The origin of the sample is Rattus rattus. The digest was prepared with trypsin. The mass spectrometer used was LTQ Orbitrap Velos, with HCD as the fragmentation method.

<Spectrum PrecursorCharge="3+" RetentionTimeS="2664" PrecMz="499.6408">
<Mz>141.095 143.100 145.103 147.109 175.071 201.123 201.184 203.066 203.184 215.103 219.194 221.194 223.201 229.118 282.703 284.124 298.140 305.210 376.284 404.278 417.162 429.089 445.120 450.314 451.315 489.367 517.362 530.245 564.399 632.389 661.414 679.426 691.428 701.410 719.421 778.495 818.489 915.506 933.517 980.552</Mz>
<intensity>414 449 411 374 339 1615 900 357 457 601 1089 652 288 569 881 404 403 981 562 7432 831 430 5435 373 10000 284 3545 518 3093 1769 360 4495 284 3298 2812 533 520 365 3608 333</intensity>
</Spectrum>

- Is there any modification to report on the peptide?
  Yes, list an iTRAQ 8-plex tag on the N-terminus, deamidation on N3 and an iTRAQ 8-plex tag on K8.

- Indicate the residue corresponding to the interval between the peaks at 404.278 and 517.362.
  A difference of 113.084 is observed; it matches leucine or isoleucine (L/I), residue mass 113.084.

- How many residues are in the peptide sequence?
  8 residues.

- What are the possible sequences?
  (itraq8)-VIN(deam)SVDIK(itraq8)
Conf.: 99%

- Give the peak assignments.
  [(451.315, "y(1)+ +K(itraq8)"), (564.399, "y(2)+ +I"), (282.703, "y(2)++"), (679.426, "y(3)+ +D"), (778.495, "y(4)+ +V"), (980.552, "y(6)+ +N(deam)S"), (404.278, "b(1)+ +(itraq8)-V"), (517.362, "b(2)+ +I"), (632.389, "b(3)+ +N(deam)"), (719.421, "b(4)+ +S"), (818.489, "b(5)+ +V"), (933.517, "b(6)+ +D"), (661.414, "y(3)-H2O+"), (701.410, "b(4)-H2O+"), (915.506, "b(6)-H2O+"), (376.284, "a(1)+"), (489.367, "a(2)+"), (691.428, "a(4)+"), (175.071, "int. N(deam)S-CO"), (201.123, "int. IN(deam)-CO"), (203.066, "int. N(deam)S"), (215.103, "int. VD"), (229.118, "int. IN(deam)"), (417.162, "int. N(deam)SVD"), (305.210, "tag ion")]

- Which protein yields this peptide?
  WD repeat-containing protein 1 (Wdr1, Q5RKI0, Rattus norvegicus), residues 148 to 155.

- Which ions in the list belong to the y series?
  y1, y2, y3, y4 and y6.

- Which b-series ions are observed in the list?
  b1, b2, b3, b4, b5 and b6.

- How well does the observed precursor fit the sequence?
  Theoretical m/z 499.6430; mass error -4.4 ppm.